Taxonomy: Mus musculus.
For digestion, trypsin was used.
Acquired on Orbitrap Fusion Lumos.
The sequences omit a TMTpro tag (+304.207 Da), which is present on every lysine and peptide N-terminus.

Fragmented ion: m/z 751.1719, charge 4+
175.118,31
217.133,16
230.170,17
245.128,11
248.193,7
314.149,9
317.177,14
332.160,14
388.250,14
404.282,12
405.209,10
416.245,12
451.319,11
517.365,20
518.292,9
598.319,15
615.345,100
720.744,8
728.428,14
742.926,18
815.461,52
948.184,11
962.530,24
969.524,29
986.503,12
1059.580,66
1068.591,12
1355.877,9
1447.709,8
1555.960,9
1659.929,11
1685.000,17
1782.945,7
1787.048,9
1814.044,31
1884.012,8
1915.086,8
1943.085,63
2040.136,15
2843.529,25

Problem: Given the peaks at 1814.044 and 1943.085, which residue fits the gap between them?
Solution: The spacing comes out at 129.041. That corresponds to glutamate (E), residue mass 129.043.

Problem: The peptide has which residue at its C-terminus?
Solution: R, that is, arginine.

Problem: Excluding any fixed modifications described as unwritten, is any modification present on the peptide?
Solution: No, nothing to report.

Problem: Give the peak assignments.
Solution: y1 +R (175.118); y3 +TE (405.209); y4 +L (518.292); y5 +P (615.345); y6 +L (728.428); y7 +S (815.461); y8 +F (962.530); y9 +P (1059.580); b4 (1355.877); b6 +AE (1555.960); b7 +E (1685.000); b8 +E (1814.044); b9 +E (1943.085); b10 +P (2040.136); y5-17 (598.319); a9 (1915.086); PF-28 internal (217.133); PF internal (245.128); PFS-18 internal (314.149); PFS internal (332.160)

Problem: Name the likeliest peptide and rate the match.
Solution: {"KKGEAEEEEPFSLPLTER": "99%"}

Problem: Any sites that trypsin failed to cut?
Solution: 2: after K1 and K2.